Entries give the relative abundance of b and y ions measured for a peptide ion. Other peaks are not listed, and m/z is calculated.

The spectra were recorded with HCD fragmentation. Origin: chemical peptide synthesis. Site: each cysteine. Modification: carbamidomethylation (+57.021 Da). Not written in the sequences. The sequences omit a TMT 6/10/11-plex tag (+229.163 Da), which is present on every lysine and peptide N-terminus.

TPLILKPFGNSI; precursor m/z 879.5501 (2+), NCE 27
picco 331.2179: 1.00 "b1"
picco 541.3547: 0.09 "b3"
picco 562.8940: 0.37 "b6 2+"
picco 611.4204: 0.02 "b7 2+"
picco 634.3195: 0.30 "y6"
picco 654.4388: 0.15 "b4"
picco 684.9546: 0.14 "b8 2+"
picco 713.4653: 0.07 "b9 2+"
picco 714.4448: 0.22 "y11 2+"
picco 767.5228: 0.11 "b5"
picco 770.4868: 0.17 "b10 2+"
picco 814.0028: 0.19 "b11 2+"
picco 991.5774: 0.09 "y7"
picco 1104.6615: 0.09 "y8"
picco 1124.7808: 0.12 "b6"
picco 1217.7455: 0.03 "y9"
picco 1427.8823: 0.20 "y11"

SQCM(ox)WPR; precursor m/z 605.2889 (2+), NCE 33
picco 175.1190: 0.01 "y1"
picco 272.1717: 0.01 "y2"
picco 303.1469: 0.01 "y4 2+"
picco 317.2022: 0.01 "b1"
picco 445.2608: 0.01 "b2"
picco 458.2510: 0.01 "y3"
picco 605.2864: 1.00 "y4"
picco 752.3268: 0.01 "b4"
picco 765.3171: 0.01 "y5"
picco 893.3757: 0.01 "y6"
picco 938.4062: 0.01 "b5"

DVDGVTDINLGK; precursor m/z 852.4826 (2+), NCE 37
picco 345.1971: 0.67 "b1"
picco 376.2757: 0.25 "y1"
picco 433.2972: 0.54 "y2"
picco 444.2656: 0.19 "b2"
picco 546.3813: 0.27 "y3"
picco 559.2925: 1.00 "b3"
picco 616.3140: 0.36 "b4"
picco 660.4242: 0.34 "y4"
picco 715.3824: 0.29 "b5"
picco 773.5082: 0.40 "y5"
picco 816.4301: 0.11 "b6"
picco 888.5352: 0.13 "y6"
picco 931.4570: 0.76 "b7"
picco 989.5829: 0.24 "y7"
picco 1044.5410: 0.16 "b8"
picco 1088.6512: 0.04 "y8"
picco 1145.6727: 0.30 "y9"
picco 1158.5840: 0.22 "b9"
picco 1260.6997: 0.09 "y10"
picco 1271.6681: 0.07 "b10"
picco 1328.6896: 0.04 "b11"
picco 1359.7681: 0.07 "y11"

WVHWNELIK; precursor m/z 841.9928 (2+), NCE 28
picco 376.2757: 0.71 "y1"
picco 416.2495: 0.71 "b1"
picco 489.3598: 0.29 "y2"
picco 515.3179: 1.00 "b2"
picco 584.8375: 0.14 "y7 2+"
picco 602.4438: 0.33 "y3"
picco 634.3716: 0.24 "y8 2+"
picco 652.3768: 0.57 "b3"
picco 731.4865: 0.10 "y4"
picco 838.4562: 0.19 "b4"
picco 845.5294: 0.57 "y5"
picco 952.4991: 0.14 "b5"
picco 1031.6086: 0.52 "y6"
picco 1081.5416: 0.14 "b6"
picco 1168.6676: 0.57 "y7"
picco 1194.6257: 0.10 "b7"
picco 1267.7361: 0.19 "y8"
picco 1307.7098: 0.24 "b8"

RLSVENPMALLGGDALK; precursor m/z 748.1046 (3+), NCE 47
picco 193.6393: 0.02 "b1 2+"
picco 293.6974: 0.03 "b3 2+"
picco 376.2757: 0.50 "y1"
picco 386.2713: 0.04 "b1"
picco 407.7528: 0.28 "b5 2+"
picco 464.7743: 0.83 "b6 2+"
picco 489.3598: 0.16 "y2"
picco 513.3007: 1.00 "b7 2+"
picco 560.3969: 0.21 "y3"
picco 578.8209: 0.23 "b8 2+"
picco 586.3874: 0.02 "b3"
picco 614.3395: 0.14 "b9 2+"
picco 675.4238: 0.02 "y4"
picco 685.4558: 0.04 "b4"
picco 732.4453: 0.04 "y5"
picco 789.4668: 0.17 "y6"
picco 814.4984: 0.13 "b5"
picco 902.5508: 0.06 "y7"
picco 928.5413: 0.39 "b6"
picco 1015.6349: 0.01 "y8"
picco 1156.6346: 0.02 "b8"
picco 1227.6718: 0.02 "b9"

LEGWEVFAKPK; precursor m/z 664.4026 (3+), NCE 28
picco 343.2543: 0.16 "b1"
picco 376.2757: 0.06 "y1"
picco 415.7968: 0.12 "y3 2+"
picco 451.3154: 0.17 "y4 2+"
picco 472.2969: 0.16 "b2"
picco 473.3285: 0.81 "y2"
picco 524.8496: 0.21 "y5 2+"
picco 529.3184: 0.03 "b3"
picco 574.3838: 0.18 "y6 2+"
picco 638.9051: 0.11 "y7 2+"
picco 715.3976: 0.07 "b4"
picco 759.9397: 0.54 "b9 2+"
picco 760.4555: 1.00 "y9 2+"
picco 824.9768: 0.11 "y10 2+"
picco 830.5864: 0.04 "y3"
picco 844.4402: 0.13 "b5"
picco 901.6235: 0.05 "y4"
picco 943.5087: 0.08 "b6"
picco 1048.6919: 0.04 "y5"
picco 1090.5770: 0.03 "b7"
picco 1161.6141: 0.03 "b8"

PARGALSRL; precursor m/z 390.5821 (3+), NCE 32
picco 132.1019: 0.18 "y1"
picco 188.1212: 0.02 "y3 2+"
picco 244.6632: 0.03 "y4 2+"
picco 277.6842: 0.54 "b3 2+"
picco 280.1818: 0.03 "y5 2+"
picco 288.2030: 0.03 "y2"
picco 306.1950: 0.10 "b4 2+"
picco 341.7135: 0.14 "b5 2+"
picco 375.2350: 0.82 "y3"
picco 386.7430: 0.04 "y7 2+"
picco 398.2601: 1.00 "b2"
picco 422.2616: 0.09 "y8 2+"
picco 441.7716: 0.49 "b7 2+"
picco 488.3191: 0.66 "y4"
picco 559.3562: 0.20 "y5"
picco 616.3777: 0.71 "y6"
picco 882.5359: 0.03 "b7"